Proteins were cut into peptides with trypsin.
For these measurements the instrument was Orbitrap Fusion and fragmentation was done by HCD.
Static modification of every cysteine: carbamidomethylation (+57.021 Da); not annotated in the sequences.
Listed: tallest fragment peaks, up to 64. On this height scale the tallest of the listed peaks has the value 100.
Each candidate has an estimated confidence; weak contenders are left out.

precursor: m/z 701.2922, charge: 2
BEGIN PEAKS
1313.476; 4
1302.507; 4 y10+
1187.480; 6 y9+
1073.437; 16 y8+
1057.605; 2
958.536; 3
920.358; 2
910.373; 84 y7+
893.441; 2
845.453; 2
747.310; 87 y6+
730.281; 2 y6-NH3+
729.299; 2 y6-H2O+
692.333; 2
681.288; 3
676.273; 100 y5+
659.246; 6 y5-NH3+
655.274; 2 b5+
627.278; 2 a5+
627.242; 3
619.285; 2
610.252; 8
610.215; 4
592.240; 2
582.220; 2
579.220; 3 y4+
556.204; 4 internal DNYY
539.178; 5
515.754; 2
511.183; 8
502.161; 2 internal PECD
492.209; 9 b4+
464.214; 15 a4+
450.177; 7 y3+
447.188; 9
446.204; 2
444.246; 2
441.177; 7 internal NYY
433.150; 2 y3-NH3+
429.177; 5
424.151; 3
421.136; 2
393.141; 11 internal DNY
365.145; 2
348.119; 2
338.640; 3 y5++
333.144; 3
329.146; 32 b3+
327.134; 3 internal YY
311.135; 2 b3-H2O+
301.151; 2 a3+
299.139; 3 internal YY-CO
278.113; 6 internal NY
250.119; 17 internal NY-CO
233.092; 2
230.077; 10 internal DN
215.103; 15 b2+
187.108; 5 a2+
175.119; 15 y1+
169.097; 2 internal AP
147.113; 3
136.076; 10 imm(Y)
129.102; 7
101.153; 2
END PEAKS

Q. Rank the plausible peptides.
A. VDNYYAPECDR (very strong)

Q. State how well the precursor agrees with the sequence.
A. Since the calculated m/z is 701.2906, the error works out to +2.3 ppm.

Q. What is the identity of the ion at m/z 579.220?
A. The peak at m/z 579.220 is the ion y4+, which here means the last 4 residues (ECDR), charge 1+.